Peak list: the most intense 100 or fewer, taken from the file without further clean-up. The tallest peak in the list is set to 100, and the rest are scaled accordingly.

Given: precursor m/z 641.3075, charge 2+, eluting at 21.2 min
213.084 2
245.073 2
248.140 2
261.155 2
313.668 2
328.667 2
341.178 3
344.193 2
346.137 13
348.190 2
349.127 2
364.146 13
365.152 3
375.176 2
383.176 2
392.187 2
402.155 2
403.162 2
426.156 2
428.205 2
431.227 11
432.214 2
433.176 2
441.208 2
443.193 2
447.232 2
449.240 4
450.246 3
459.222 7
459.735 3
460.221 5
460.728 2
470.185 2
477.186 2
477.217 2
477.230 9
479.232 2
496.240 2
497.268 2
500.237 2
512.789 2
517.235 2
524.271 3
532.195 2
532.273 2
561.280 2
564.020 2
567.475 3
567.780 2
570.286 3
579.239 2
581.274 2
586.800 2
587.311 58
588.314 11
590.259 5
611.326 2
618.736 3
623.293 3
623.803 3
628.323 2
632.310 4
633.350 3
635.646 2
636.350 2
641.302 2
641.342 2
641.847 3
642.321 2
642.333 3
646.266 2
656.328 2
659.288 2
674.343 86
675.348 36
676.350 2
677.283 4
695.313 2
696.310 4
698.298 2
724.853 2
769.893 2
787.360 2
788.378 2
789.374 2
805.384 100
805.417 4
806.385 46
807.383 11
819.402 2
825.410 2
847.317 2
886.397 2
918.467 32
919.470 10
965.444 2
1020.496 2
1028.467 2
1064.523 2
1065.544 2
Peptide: ESFLMSPESVR
Estimated confidence: 0.99
Modified residues: none; Calculated monoisotopic mass: 1280.6071 Da; Matched intensity: 76%; Bonds covered: 5 of 10; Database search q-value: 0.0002; Protein: Pericentrin (PCNT, O95613); Organism: Homo sapiens; Precursor neutral mass: 1280.600 Da
Labelled peaks:
587.31 y5
674.34 y6
805.38 y7
918.47 y8
459.74 y8^2
1065.54 y9
364.15 b3
477.23 b4
695.31 b6
344.19 y3-NH3
570.29 y5-NH3
656.33 y6-H2O
328.67 y6-H2O^2
787.36 y7-H2O
524.27 y9-H2O^2
567.78 y10-H2O^2
346.14 b3-H2O
459.22 b4-H2O
590.26 b5-H2O
677.28 b6-H2O
449.24 a4
632.31 parent-H2O^2
348.19 int SFL
479.23 int SFLM
365.15 b3 13C
450.25 a4 13C
460.22 b4-H2O 13C
588.31 y5 13C
675.35 y6 13C
676.35 y6 13C2
806.39 y7 13C
807.38 y7 13C2
919.47 y8 13C

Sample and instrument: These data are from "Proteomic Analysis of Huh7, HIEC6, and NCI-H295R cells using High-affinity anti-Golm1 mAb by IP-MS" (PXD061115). Sample organism: Homo sapiens. Sample details: strain: HIEC-6; treatment: control IgG pull-down; extract: immunoprecipitation. Digested with trypsin. Tandem mass spectra were obtained on Bruker Daltonics timsTOF series.